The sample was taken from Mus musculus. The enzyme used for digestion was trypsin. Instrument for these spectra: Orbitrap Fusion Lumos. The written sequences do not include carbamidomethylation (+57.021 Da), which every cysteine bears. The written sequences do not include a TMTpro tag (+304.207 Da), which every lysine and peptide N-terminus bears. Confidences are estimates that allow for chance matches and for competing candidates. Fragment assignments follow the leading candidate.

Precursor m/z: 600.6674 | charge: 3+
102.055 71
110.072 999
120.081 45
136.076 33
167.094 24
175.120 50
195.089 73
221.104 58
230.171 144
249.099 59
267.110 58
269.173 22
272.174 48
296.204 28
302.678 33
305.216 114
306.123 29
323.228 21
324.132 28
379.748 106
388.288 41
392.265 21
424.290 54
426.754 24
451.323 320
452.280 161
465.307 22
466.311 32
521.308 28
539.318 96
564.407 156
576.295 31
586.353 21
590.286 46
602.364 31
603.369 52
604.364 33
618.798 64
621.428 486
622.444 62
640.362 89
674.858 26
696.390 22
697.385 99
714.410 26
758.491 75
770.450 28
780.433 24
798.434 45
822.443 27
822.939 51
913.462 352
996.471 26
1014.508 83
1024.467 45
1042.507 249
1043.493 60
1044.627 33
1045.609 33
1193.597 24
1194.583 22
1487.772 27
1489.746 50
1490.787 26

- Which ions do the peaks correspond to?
    451.32 y1+
  564.41 y2+
  621.43 y3+
  758.49 y4+
  379.75 y4++
  674.86 y10++
  539.32 b2+
  640.36 b3+
  697.39 b4+
  798.43 b5+
  913.46 b6+
  1042.51 b7+
  590.29 b8++
  618.80 b9++
  521.31 b2-H2O+
  424.29 a1+
  1014.51 a7+
  167.09 internal HG-CO
  195.09 internal HG
  249.10 internal EH-H2O
  267.11 internal EH
  306.12 internal EHG-H2O
  324.13 internal EHG
  102.06 imm. E
  110.07 imm. H
  120.08 imm. F
  305.22 whole tag

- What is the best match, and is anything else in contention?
  1. FSTGTDEHGLK - high

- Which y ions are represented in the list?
  y1, y2, y3, y4 and y10.

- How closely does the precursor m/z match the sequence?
  The mass error is +5.2 ppm, as the calculated m/z is 600.6643.